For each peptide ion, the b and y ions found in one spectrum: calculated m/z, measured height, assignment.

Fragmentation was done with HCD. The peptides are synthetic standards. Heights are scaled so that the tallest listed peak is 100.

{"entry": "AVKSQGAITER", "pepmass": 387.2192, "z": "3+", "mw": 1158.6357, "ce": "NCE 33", "ions": [[171.1128,11,"b2"],[175.1190,61,"y1"],[259.6503,3,"y4^2"],[304.1616,16,"y2"],[378.2242,5,"b8^2"],[405.2092,100,"y3"],[495.2724,13,"y9^2"],[518.2933,54,"y4"],[571.3198,18,"b6"],[589.3304,14,"y5"],[642.3569,7,"b7"],[646.3519,20,"y6"],[774.4105,11,"y7"],[861.4424,29,"y8"]]}

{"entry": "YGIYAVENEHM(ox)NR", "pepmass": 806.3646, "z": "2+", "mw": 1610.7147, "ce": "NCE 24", "ions": [[175.1190,7,"y1"],[221.0921,12,"b2"],[289.1619,13,"y2"],[334.1761,48,"b3"],[436.1973,17,"y3"],[497.2395,11,"b4"],[522.7300,8,"y8^2"],[558.2485,17,"y9^2"],[568.2766,22,"b5"],[573.2562,32,"y4"],[639.7802,100,"y10^2"],[667.3450,19,"b6"],[696.3223,20,"y11^2"],[702.2988,14,"y5"],[724.8330,22,"y12^2"],[796.3876,8,"b7"],[816.3417,38,"y6"],[910.4305,3,"b8"],[945.3843,92,"y7"],[1039.4731,9,"b9"],[1044.4528,72,"y8"],[1115.4899,65,"y9"],[1176.5320,14,"b10"],[1278.5531,29,"y10"],[1323.5674,8,"b11"],[1437.6104,6,"b12"]]}

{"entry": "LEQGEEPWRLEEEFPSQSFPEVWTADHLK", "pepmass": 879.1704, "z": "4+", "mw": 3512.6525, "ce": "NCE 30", "ions": [[147.1128,3,"y1"],[243.1339,28,"b2"],[260.1969,1,"y2"],[371.1925,9,"b3"],[397.2558,17,"y3"],[428.2140,1,"b4"],[435.7271,4,"y7^2"],[485.2613,2,"y8^2"],[512.2827,7,"y4"],[557.2566,3,"b5"],[563.2698,4,"b9^2"],[581.2897,1,"y15^3"],[583.3198,10,"y5"],[598.3090,42,"y10^2"],[619.8118,2,"b10^2"],[671.8431,7,"y11^2"],[684.3675,23,"y6"],[686.2991,5,"b6"],[748.8544,6,"b12^2"],[813.3757,12,"b13^2"],[822.9045,2,"y14^2"],[870.4468,43,"y7"],[871.4308,31,"y15^2"],[886.9099,7,"b14^2"],[943.4608,1,"y23^3"],[944.9650,5,"y16^2"],[969.5153,19,"y8"],[1098.5579,9,"y9"],[1125.5323,4,"b9"],[1195.6106,100,"y10"],[1342.6790,8,"y11"],[1367.6591,5,"b11"],[1429.7111,10,"y12"],[1625.7441,3,"b13"],[1772.8126,5,"b14"]]}

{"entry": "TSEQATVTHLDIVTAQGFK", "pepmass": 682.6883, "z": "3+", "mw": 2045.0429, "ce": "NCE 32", "ions": [[147.1128,25,"y1"],[189.0870,88,"b2"],[294.1812,18,"y2"],[318.1296,17,"b3"],[326.1767,3,"y6^2"],[351.2027,50,"y3"],[446.1881,12,"b4"],[479.2613,27,"y4"],[517.2253,10,"b5"],[550.2984,34,"y5"],[592.2831,10,"b11^2"],[614.8379,54,"y11^2"],[651.3461,85,"y6"],[665.3617,54,"y12^2"],[714.8959,35,"y13^2"],[717.3414,4,"b7"],[750.4145,57,"y7"],[765.4197,81,"y14^2"],[800.9383,100,"y15^2"],[848.4310,7,"b16^2"],[863.4985,41,"y8"],[864.9676,30,"y16^2"],[929.4889,36,"y17^2"],[973.0049,16,"y18^2"],[978.5255,96,"y9"],[1091.6095,74,"y10"],[1183.5590,7,"b11"],[1228.6685,37,"y11"],[1296.6431,4,"b12"],[1329.7162,34,"y12"],[1428.7845,8,"y13"]]}

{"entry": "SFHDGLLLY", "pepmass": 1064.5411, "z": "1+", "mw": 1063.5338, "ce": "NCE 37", "ions": [[372.1666,59,"b3"],[487.1936,39,"b4"],[544.2150,100,"b5"],[657.2991,58,"b6"],[770.3832,20,"b7"]]}